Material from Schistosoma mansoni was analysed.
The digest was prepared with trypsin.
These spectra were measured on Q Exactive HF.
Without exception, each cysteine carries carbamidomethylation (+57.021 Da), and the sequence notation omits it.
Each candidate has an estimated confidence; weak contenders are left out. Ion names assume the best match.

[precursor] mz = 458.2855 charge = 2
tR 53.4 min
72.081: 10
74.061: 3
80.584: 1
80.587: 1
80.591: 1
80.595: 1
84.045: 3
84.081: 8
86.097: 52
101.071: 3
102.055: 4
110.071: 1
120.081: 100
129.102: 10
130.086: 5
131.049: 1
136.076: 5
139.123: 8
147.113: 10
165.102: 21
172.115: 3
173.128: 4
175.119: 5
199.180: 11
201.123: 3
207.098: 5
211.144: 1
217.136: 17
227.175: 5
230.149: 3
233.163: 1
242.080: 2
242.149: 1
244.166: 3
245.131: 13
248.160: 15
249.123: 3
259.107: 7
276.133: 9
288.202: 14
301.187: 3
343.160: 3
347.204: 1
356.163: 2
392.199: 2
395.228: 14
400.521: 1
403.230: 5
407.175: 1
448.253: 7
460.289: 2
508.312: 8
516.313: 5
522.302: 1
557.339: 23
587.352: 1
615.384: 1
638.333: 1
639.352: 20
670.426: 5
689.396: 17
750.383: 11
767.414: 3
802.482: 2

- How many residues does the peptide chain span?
  8 residues.

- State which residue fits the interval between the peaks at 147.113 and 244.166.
  The gap amounts to 97.053; the matching residue is proline (P) at residue mass 97.053.

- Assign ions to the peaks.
  * 147.113 = y1
* 244.166 = y2
* 301.187 = y3
* 448.253 = y4
* 689.396 = y6
* 802.482 = y7
* 227.175 = b2
* 615.384 = b5
* 129.102 = y1-H2O
* 130.086 = y1-NH3
* 199.180 = a2
* 242.149 = int LQ
* 84.045 = imm Q-NH3
* 84.081 = imm K-NH3
* 86.097 = imm L/I
* 101.071 = imm Q
* 120.081 = imm F

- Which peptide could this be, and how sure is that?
  1) LILQFGPK (confidence 99%)
Probable second peptide in the scan: FQMLFTK [z=2] - y2 248.160, b2 276.133, y3 395.228, b3 407.175, y4 508.312, y5 639.352, y6 767.414